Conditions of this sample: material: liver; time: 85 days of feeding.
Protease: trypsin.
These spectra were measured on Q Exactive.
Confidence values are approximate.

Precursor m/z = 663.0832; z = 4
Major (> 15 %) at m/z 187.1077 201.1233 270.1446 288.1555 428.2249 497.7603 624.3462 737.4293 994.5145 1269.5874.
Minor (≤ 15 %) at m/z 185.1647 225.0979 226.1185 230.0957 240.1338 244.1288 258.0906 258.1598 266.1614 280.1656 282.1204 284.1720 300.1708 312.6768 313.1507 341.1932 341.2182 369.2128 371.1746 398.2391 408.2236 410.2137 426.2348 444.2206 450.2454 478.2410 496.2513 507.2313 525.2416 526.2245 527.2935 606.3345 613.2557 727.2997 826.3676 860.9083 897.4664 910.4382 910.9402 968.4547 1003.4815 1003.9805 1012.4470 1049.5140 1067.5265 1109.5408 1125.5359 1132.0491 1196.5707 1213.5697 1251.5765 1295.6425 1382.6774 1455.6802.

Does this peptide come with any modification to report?
Yes, list carbamidomethylation on C18.

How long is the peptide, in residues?
25 residues.

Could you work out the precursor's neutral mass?
Result 2648.304 Da; calc: (m/z − 1.00728) × 4.

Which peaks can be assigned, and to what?
284.1720 [y2+ +HK] | 341.1932 [y3+ +G] | 428.2249 [y4+ +S] | 527.2935 [y5+ +V] | 624.3462 [y6+ +P] | 312.6768 [y6++] | 737.4293 [y7+ +L] | 897.4664 [y8+ +C[Carbamidomethyl]] | 994.5145 [y9+ +P] | 497.7603 [y9++] | 1109.5408 [y10+ +D] | 1196.5707 [y11+ +S] | 1295.6425 [y12+ +V] | 1382.6774 [y13+ +S] | 860.9083 [y16++ +NSH] | 910.4382 [y17++ +V] | 1003.4815 [y18++ +W] | 1132.0491 [y21++ +GSL] | 201.1233 [b2+ +SL] | 288.1555 [b3+ +S] | 266.1614 [y2-H2O+] | 410.2137 [y4-H2O+] | 606.3345 [y6-H2O+] | 270.1446 [b3-H2O+] | 426.2348 [b5-H2O+] | 187.1077 [int. SV] | 225.0979 [int. SH] | 226.1185 [int. SVG-H2O] | 230.0957 [int. PC[Carbamidomethyl]-CO] | 244.1288 [int. SVG] | 258.0906 [int. PC[Carbamidomethyl]] | 282.1204 [int. SGH] | 300.1708 [int. LW] | 371.1746 [int. PC[Carbamidomethyl]L] | 444.2206 [int. GSLW] | 478.2410 [int. PVSGH] | 910.9402 [y17++ isotope] | 1003.9805 [y18++ isotope]

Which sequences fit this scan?
SLSVGSLWVNSHSVSDPC[Carbamidomethyl]LPVSGHK, 99%

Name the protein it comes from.
Aldehyde dehydrogenase 16 family, member A1 (aldh16a1, A0A8C4HNL2), residues 431 to 455.

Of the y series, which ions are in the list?
y2, y3, y4, y5, y6, y7, y8, y9, y10, y11, y12, y13, y16, y17, y18 and y21.